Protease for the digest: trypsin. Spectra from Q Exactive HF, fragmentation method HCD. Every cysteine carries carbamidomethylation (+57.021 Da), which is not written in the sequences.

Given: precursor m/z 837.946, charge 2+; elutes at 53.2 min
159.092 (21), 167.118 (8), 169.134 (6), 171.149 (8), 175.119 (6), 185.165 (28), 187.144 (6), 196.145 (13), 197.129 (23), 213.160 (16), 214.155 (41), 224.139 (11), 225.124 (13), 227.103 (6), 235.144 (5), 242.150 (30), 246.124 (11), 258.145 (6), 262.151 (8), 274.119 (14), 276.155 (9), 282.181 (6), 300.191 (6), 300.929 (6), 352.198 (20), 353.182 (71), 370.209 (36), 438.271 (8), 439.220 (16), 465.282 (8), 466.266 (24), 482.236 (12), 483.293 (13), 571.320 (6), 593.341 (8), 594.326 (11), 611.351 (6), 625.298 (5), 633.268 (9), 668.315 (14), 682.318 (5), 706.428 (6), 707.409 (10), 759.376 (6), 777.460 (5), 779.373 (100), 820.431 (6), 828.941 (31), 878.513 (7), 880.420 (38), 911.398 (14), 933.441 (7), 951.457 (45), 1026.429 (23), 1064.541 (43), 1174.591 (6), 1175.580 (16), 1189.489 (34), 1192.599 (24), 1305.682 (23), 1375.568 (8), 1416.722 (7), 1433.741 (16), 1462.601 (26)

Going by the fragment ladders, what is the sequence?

Precursor m/z 837.946 at 2+ works out to 1673.877 Da neutral mass.

In the y series, reading runs from the C-terminus and begins at water plus a proton (19.018):
y2 276.155: +257.137 = a gap consistent with E + K, or R + T
y3 439.220: +163.065 = Y
y4 625.298: +186.078 = W
y5 682.318: +57.020 = G
y6 779.373: +97.055 = P
y7 880.420: +101.047 = T
y8 951.457: +71.037 = A
y9 1064.541: +113.084 = L/I
y10 1192.599: +128.058 = Q
y11 1305.682: +113.083 = L/I
y12 1433.741: +128.059 = Q
Gap between the last y ion and the whole peptide (MH+): 241.14 = a gap consistent with L/I + Q

b-ion ladder, read starting at the N-terminus, from a single proton (1.007):
b2 242.150: +241.143 = a gap consistent with L/I + Q
b3 370.209: +128.059 = Q
b4 483.293: +113.084 = L/I
b5 611.351: +128.058 = Q

So far the sequence reads (241.143 Da)QLQLATPGWY(257.137 Da), with masses in place of the unread parts. Any L could be I.

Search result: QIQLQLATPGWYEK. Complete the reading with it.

QI accounts for the 241.143 gap (calc. 241.143).
EK accounts for the 257.137 gap (calc. 257.138).
The peptide's calculated mass is 1673.878 Da.

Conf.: 0.99
Fragment ions: 159.09 imm. W, 214.16 a_2, 224.14 b_2-H2O, 225.12 b_2-NH3, 242.15 b_2, 258.15 y_2-H2O, 276.16 y_2, 352.20 b_3-H2O, 353.18 b_3-NH3, 370.21 b_3, 439.22 y_3, 465.28 b_4-H2O, 466.27 b_4-NH3, 483.29 b_4, 593.34 b_5-H2O, 594.33 b_5-NH3, 611.35 b_5, 625.30 y_4, 633.27 internal PGWYE, 682.32 y_5, 706.43 b_6-H2O, 707.41 b_6-NH3, 777.46 b_7-H2O, 779.37 y_6, 828.94 precursor-H2O^2, 878.51 b_8-H2O, 880.42 y_7, 933.44 y_8-H2O, 951.46 y_8, 1064.54 y_9, 1174.59 y_10-H2O, 1175.58 y_10-NH3, 1192.60 y_10, 1305.68 y_11, 1416.72 y_12-NH3, 1433.74 y_12